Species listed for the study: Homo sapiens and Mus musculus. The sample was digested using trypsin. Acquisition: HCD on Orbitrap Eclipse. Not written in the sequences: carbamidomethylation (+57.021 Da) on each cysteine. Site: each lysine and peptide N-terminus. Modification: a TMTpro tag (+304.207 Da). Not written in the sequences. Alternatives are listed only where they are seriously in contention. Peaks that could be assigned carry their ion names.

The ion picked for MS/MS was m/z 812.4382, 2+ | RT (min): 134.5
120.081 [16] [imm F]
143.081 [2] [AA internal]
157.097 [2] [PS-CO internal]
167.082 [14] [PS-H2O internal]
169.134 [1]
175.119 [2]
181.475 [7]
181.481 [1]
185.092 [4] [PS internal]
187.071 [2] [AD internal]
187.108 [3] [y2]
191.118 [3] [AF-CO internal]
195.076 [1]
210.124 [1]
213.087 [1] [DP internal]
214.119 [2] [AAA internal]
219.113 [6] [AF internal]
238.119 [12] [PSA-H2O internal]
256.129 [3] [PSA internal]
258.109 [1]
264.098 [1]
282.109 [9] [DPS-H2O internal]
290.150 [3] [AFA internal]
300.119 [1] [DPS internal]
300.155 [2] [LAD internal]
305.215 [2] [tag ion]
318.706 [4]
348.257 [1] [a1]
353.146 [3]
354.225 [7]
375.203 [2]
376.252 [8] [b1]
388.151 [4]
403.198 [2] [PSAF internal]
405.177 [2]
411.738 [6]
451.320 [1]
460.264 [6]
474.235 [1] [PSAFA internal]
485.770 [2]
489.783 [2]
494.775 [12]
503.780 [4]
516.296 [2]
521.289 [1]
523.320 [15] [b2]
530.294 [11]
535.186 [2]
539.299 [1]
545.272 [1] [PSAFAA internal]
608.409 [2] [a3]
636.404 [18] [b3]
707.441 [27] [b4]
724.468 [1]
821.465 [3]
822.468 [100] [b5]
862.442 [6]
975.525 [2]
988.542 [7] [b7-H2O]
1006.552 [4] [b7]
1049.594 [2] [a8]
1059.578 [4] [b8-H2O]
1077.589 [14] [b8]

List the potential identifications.
AFLADPSAFAAAAP (prob. 99%)

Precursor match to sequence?
That is an error of -0.6 ppm, since the calculated m/z is 812.4387.